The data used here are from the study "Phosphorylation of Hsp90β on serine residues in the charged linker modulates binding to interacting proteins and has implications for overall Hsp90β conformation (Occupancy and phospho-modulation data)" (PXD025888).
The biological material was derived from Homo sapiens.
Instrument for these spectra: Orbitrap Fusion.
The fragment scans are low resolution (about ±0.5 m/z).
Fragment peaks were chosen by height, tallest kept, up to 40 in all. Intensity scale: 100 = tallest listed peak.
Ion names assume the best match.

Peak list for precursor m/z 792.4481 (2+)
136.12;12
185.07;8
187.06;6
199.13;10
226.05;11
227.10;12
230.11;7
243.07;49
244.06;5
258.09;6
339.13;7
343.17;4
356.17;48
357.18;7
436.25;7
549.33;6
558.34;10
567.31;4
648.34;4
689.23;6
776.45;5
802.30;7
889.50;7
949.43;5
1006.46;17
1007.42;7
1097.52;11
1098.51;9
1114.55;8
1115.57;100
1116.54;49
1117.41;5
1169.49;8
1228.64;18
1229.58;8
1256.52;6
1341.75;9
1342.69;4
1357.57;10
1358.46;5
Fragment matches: 185.07 y1 +R[Label:13C(6)15N(4)], 436.25 y3 +HN, 648.34 y5 +VI, 776.45 y6 +Q, 889.50 y7 +L, 1115.57 y9 +PE, 558.34 y9++, 1228.64 y10 +L, 1341.75 y11 +L, 243.07 b2 +NQ, 356.17 b3 +L, 1097.52 y9-H2O, 226.05 b2-NH3, 339.13 b3-NH3, 357.18 b3 13C, 1116.54 y9 13C, 1229.58 y10 13C, 1342.69 y11 13C
Best candidate: NQLLPELQVIHNR[Label:13C(6)15N(4)]
Certainty: secure, 99%
Alternatives: none
Mods: a heavy SILAC label on R13 | Formula: C63[13C]6H116N18[15N]4O20 | Precursor mass error: -0.2 ppm | Cleavages seen: 8 of 12 | Protein: Importin-11 (IPO11, Q9UI26) | Taxon: Homo sapiens | Stretches of unproven order: N1-Q2, P5-E6, V9-I10, H11-N12